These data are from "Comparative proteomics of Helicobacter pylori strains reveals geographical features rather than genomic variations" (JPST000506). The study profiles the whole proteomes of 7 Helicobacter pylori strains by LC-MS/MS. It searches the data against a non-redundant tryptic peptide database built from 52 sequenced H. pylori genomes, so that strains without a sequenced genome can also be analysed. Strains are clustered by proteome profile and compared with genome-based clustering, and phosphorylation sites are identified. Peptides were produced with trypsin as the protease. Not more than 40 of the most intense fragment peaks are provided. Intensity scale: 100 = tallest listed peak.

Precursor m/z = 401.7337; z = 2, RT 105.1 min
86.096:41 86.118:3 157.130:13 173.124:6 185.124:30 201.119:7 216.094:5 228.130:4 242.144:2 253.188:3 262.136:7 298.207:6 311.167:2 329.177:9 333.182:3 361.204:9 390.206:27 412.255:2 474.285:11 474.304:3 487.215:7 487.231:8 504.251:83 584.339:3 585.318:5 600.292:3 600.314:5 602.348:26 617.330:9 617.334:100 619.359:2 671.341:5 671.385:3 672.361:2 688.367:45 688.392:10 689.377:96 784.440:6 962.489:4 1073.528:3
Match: ISQLVDK, probability 99%
Modifications: none | Monoisotopic mass: 801.4596 Da | Share of listed intensity explained: 36% | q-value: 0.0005 | Organism: Helicobacter pylori
Marked peaks:
689.377 y6
86.096 imm. L/I
602.348 y5
474.285 y4
329.177 b3
361.204 y3
262.136 y2
201.119 b2
173.124 a2
585.318 y5-NH3
584.339 y5-H2O
311.167 b3-H2O